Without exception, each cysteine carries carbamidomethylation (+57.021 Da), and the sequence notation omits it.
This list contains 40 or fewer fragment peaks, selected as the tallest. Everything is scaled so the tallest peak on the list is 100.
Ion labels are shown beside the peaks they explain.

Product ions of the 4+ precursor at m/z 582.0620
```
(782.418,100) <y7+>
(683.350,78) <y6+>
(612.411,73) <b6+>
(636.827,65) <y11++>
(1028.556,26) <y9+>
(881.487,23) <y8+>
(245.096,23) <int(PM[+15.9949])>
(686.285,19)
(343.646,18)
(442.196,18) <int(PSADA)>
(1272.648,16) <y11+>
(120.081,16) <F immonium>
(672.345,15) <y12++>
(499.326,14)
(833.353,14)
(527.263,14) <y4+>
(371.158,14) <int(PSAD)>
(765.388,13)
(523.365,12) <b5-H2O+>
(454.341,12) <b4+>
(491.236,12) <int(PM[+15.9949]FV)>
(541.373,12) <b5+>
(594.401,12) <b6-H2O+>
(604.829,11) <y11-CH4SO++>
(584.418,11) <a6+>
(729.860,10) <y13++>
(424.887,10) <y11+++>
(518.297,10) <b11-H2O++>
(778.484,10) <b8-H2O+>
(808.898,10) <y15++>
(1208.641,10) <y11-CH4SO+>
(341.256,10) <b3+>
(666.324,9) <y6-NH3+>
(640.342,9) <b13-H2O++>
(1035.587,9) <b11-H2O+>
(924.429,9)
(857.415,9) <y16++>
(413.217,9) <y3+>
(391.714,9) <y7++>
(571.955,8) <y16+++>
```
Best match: KVIISAPSADAPM[+15.9949]FVVGVNHEK
Certainty: 85%
Not ruled out: KVIISAPSADAPMYVVGVNHEK (15%)
Molecular formula: C104H169N27O31S
Calculated mass: 2324.2199 Da
Mass error: -0.4 ppm
Explained intensity: 89%
Bonds covered: 14 of 21
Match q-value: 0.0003

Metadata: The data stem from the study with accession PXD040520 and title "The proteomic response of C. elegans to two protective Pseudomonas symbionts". Taxonomy: Caenorhabditis elegans. Conditions of this sample: material: whole body; genotype: wild type; treatment: Escherichia coli OP50 (control); time: 12 h post L4 (young adult); medium: peptone-free medium plates. The protease here was trypsin. Spectra were recorded on Orbitrap Fusion Lumos using HCD fragmentation.